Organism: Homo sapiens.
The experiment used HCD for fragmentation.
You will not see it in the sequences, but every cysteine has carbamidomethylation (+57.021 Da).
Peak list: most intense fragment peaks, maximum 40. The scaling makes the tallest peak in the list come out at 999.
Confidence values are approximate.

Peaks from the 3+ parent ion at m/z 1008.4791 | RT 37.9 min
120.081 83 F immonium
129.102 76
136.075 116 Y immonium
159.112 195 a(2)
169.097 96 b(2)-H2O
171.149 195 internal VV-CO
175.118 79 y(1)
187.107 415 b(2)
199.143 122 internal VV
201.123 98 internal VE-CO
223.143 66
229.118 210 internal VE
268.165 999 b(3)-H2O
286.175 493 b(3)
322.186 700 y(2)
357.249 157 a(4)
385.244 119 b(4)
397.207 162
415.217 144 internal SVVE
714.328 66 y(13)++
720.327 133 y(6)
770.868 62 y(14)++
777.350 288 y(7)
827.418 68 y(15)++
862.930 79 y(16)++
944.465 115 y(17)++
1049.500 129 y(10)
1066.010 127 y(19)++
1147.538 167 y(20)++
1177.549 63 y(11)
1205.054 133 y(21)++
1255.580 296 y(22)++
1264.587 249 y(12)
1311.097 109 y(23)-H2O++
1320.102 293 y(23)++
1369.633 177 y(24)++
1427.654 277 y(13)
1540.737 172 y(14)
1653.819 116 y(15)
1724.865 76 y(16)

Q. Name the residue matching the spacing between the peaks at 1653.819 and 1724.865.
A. Measured gap 71.046 versus residue mass 71.037: a match to alanine (A).

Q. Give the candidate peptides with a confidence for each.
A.
  VSVVETDYDQYALLYSQGSKGPGEDFR - confident

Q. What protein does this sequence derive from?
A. Prostaglandin-H2 D-isomerase (PTGDS, P41222), residues 118 to 144.

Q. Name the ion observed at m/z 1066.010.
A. m/z 1066.010: y(19)++, the last 19 residues (DQYALLYSQGSKGPGEDFR), charge 2+.

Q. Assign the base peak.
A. m/z 268.165 is due to b(3)-H2O, that is, the first 3 residues (VSV), charge 1+ after loss of water.